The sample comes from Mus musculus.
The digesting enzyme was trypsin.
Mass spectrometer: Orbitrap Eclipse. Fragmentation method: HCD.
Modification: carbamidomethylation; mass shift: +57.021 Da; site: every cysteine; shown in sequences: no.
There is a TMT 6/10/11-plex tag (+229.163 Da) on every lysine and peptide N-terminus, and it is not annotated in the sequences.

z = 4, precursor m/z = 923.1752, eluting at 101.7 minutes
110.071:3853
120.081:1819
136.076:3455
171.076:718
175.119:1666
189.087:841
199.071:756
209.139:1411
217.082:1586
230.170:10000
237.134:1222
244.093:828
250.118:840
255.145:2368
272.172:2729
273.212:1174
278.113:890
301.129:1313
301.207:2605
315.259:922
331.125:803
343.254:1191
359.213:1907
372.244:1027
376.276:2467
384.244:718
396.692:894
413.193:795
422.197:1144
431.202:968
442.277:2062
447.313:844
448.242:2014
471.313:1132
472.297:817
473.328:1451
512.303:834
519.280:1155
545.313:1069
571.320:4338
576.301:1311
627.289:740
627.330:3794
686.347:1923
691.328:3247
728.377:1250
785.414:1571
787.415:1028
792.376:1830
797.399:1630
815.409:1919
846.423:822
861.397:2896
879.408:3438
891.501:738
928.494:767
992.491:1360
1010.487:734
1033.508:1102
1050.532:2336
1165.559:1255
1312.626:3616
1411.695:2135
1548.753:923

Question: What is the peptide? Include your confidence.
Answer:
- AM(ox)AGDTSLSENYAFAGM(ox)YHVFDQHVDEAVPR 0.99

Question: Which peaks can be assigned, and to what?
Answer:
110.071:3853 H immonium
120.081:1819 F immonium
136.076:3455 Y immonium
171.076:718 internal-TS-H2O
175.119:1666 y1+
189.087:841 internal-TS
199.071:756 internal-DT-H2O
209.139:1411 internal-HV-CO
217.082:1586 internal-DT
230.170:10000 tag ion
237.134:1222 internal-HV
244.093:828 internal-EN
250.118:840 internal-NY-CO
255.145:2368 y2-NH3+
272.172:2729 y2+
273.212:1174 a1+
278.113:890 internal-NY
301.129:1313 internal-YH
301.207:2605 b1+
315.259:922 ?
331.125:803 internal-SEN
343.254:1191 ?
359.213:1907 ?
372.244:1027 ?
376.276:2467 ?
384.244:718 b2-CH4SO+
396.692:894 ?
413.193:795 ?
422.197:1144 ?
431.202:968 ?
442.277:2062 y4+
447.313:844 ?
448.242:2014 b2+
471.313:1132 ?
472.297:817 ?
473.328:1451 ?
512.303:834 b4-CH4SO+
519.280:1155 b3+
545.313:1069 ?
571.320:4338 y5+
576.301:1311 b4+
627.289:740 ?
627.330:3794 b5-CH4SO+
686.347:1923 y6+
691.328:3247 b5+
728.377:1250 b6-CH4SO+
785.414:1571 y7+
787.415:1028 ?
792.376:1830 b6+
797.399:1630 ?
815.409:1919 b7-CH4SO+
846.423:822 ?
861.397:2896 b7-H2O+
879.408:3438 b7+
891.501:738 ?
928.494:767 b8-CH4SO+
992.491:1360 b8+
1010.487:734 ?
1033.508:1102 y9-NH3+
1050.532:2336 y9+
1165.559:1255 y10+
1312.626:3616 y11+
1411.695:2135 y12+
1548.753:923 y13+

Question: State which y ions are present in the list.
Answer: y1, y2, y4, y5, y6, y7, y9, y10, y11, y12 and y13.